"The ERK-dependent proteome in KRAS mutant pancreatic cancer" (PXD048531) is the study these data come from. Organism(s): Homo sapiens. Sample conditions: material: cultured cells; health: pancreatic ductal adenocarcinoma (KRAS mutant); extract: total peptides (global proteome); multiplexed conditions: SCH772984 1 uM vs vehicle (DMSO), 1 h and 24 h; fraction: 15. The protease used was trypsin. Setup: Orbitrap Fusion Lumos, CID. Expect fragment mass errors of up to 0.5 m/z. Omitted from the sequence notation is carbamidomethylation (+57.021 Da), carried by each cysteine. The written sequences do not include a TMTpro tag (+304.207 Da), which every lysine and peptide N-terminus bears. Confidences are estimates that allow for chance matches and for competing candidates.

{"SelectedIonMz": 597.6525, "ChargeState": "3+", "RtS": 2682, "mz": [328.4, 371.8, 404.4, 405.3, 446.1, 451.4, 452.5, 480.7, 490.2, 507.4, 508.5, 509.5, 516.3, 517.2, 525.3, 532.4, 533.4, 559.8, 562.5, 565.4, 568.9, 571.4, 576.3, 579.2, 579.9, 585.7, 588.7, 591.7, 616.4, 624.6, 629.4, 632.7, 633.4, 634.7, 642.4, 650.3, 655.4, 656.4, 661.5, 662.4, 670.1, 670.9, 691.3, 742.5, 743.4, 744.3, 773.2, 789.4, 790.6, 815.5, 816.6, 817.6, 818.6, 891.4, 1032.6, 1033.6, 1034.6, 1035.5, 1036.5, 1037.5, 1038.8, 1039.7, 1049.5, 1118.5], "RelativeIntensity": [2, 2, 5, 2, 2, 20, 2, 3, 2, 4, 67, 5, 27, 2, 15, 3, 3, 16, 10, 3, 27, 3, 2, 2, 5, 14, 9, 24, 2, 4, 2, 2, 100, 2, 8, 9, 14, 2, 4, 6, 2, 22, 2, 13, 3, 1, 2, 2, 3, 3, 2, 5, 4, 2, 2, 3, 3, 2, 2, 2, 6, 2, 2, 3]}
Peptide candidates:
  ESEPGSSASFGK (99%)
Calculated mass: 1789.9343 Da; Mass error: +0.7 ppm; Explained intensity: 71%; Precursor neutral mass: 1789.936 Da
Ions assigned:
328.4,y3++
371.8,y4++
451.4,y1
452.5,y1 isotope
508.5,y2
509.5,y2 isotope
516.3,b8-H2O++
525.3,b8++
559.8,b9-H2O++
562.5,y9-H2O++
568.9,b9++
571.4,y9++
591.7,p-H2O+++
633.4,b10-H2O++
642.4,b10++
650.3,b3
655.4,y3
656.4,y3 isotope
742.5,y4
743.4,y4 isotope
891.4,b6
1049.5,b8